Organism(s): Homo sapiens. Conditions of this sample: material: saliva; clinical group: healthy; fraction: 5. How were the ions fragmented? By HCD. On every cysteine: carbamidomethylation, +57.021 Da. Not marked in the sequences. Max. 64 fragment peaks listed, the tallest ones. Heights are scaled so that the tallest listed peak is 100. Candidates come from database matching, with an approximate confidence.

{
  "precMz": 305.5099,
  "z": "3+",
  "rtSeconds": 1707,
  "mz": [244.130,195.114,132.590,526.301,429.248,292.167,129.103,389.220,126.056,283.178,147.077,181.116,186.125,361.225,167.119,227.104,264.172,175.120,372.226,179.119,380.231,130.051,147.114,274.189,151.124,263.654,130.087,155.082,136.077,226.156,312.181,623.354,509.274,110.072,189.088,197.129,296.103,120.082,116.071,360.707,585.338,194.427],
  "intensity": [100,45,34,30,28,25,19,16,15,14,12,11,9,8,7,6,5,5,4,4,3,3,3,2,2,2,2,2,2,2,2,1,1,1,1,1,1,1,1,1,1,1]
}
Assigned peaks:
- y1, 147.077
- y2, 244.130
- y3, 372.226
- y4, 429.248
- y5, 526.301
- y5^2+, 263.654
- y6, 623.354
- y6^2+, 312.181
- y7^2+, 360.707
- b2, 195.114
- b3, 292.167
- b4, 389.220
- y1-NH3, 130.051
- y2-NH3, 227.104
- y5-NH3, 509.274
- a2, 167.119
- a3, 264.172
- a4, 361.225
- internal PG, 155.082
- internal GK, 186.125
- internal KP, 226.156
- internal PGK, 283.178
- internal PPGK, 380.231
Proposed peptide: PPPPPGKPQ (near certain)
PTMs: none
Elemental formula: C43H67N11O11
Monoisotopic mass: 913.5022 Da
Error: +6.2 ppm
Intensity explained: 75%
Observed mass: 913.508 Da